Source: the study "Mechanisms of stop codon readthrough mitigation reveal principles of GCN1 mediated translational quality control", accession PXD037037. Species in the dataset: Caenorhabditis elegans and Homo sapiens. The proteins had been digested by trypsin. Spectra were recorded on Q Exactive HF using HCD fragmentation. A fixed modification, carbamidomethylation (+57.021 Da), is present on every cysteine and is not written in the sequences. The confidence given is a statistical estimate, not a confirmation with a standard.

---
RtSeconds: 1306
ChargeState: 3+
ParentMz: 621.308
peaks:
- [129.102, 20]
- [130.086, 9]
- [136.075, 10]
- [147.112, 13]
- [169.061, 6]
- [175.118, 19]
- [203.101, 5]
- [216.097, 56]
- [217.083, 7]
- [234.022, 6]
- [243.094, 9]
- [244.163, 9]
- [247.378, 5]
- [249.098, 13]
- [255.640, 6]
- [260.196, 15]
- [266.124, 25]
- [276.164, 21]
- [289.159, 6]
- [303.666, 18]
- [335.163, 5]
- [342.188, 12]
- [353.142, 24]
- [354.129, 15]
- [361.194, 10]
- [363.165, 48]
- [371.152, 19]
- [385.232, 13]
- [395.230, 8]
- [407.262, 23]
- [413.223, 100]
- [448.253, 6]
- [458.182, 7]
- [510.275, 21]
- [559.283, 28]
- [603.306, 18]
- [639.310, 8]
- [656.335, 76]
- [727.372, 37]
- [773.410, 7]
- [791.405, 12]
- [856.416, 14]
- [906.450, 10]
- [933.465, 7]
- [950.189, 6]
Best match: RNAAPPPSNTEAPPGETR (prob. 0.99)
Modified residues: none
Backbone bonds with an ion: 10 of 17
Protein: ATP-dependent RNA helicase DDX24 (DDX24, Q9GZR7)
Location: 261-278
Protein's organism: Homo sapiens
Marked peaks: 175.118 = y1, 276.164 = y2, 559.283 = y5, 656.335 = y6, 727.372 = y7, 856.416 = y8, 342.188 = b3, 413.223 = b4, 510.275 = b5, 255.640 = b5²⁺, 791.405 = b8, 639.310 = y6-NH3, 773.410 = b8-H2O, 385.232 = a4, 216.097 = internal-NT